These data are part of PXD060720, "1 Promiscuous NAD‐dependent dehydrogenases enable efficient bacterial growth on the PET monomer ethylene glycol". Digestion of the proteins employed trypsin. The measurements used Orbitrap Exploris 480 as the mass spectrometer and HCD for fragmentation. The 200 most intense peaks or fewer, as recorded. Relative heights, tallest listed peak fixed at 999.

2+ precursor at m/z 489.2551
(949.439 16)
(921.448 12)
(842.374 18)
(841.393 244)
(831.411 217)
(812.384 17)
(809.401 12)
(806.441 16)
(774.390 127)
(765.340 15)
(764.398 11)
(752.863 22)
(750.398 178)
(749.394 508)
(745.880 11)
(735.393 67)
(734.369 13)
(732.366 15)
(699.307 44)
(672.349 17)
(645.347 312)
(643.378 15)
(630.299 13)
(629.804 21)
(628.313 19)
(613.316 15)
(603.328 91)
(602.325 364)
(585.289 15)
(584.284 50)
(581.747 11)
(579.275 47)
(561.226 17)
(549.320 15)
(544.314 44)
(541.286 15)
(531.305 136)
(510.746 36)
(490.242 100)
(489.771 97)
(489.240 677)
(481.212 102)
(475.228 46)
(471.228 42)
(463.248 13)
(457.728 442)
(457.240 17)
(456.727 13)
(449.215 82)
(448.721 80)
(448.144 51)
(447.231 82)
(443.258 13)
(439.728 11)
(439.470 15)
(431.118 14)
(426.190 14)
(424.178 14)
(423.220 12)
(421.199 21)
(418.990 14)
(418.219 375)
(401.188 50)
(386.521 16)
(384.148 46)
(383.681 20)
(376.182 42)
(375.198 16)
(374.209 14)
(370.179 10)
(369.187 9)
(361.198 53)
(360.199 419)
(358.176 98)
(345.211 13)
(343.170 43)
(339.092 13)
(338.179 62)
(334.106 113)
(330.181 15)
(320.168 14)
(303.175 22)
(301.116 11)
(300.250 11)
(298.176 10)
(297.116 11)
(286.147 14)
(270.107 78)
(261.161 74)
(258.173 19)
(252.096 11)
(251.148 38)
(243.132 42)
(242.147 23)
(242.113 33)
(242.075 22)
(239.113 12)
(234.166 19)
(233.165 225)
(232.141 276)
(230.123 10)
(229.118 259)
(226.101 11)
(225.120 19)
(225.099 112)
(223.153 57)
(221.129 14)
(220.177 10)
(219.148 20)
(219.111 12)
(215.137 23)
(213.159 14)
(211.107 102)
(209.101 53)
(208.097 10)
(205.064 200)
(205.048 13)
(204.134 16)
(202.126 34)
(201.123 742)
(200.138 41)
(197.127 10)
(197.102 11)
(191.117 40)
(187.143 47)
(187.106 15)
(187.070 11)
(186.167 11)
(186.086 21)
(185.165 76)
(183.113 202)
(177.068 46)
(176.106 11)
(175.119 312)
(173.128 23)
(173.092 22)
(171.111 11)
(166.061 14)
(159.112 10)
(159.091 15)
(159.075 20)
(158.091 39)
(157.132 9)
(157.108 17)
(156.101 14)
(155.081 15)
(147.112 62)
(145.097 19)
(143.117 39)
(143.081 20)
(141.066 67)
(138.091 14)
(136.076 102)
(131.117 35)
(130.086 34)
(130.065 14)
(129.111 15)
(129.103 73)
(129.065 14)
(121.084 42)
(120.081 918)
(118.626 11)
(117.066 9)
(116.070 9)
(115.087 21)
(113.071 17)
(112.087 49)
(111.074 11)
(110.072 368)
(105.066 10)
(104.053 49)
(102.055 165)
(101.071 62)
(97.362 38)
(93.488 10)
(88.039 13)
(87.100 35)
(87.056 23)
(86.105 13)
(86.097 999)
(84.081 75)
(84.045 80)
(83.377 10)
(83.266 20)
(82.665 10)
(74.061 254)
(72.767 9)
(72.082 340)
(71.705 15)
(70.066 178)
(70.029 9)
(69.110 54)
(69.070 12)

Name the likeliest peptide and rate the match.
EVFLEGQR (95%)

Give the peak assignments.
72.08 = V immonium, 84.05 = E-H2O immonium, 86.10 = L/I immonium, 87.10 = L/I immonium isotope, 101.07 = Q immonium, 102.06 = a1, 112.09 = R-NH3 immonium, 120.08 = F immonium, 121.08 = F immonium isotope, 157.11 = y1-H2O, 158.09 = y1-NH3, 159.08 = int(EG-CO), 175.12 = y1, 186.09 = int(GQ), 187.07 = int(EG), 201.12 = a2, 202.13 = a2 isotope, 211.11 = b2-H2O, 215.14 = int(LE-CO), 229.12 = b2, 230.12 = b2 isotope, 233.17 = int(FL-CO), 234.17 = int(FL-CO) isotope, 243.13 = int(LE), 261.16 = int(FL), 286.15 = y2-NH3, 303.18 = y2, 343.17 = y3-NH3, 358.18 = b3-H2O, 360.20 = y3, 375.20 = y6^2+, 376.18 = b3, 471.23 = y4-H2O, 602.33 = y5, 603.33 = y5 isotope, 732.37 = y6-NH3, 749.39 = y6, 750.40 = y6 isotope
Looks chimeric with: M(ox)GENIWGR, 2+, precursor 489.73. Ions: 205.06 = b2, 232.14 = y2, 334.11 = b3, 418.22 = y3, 531.31 = y4, 645.35 = y5, 774.39 = y6, 831.41 = y7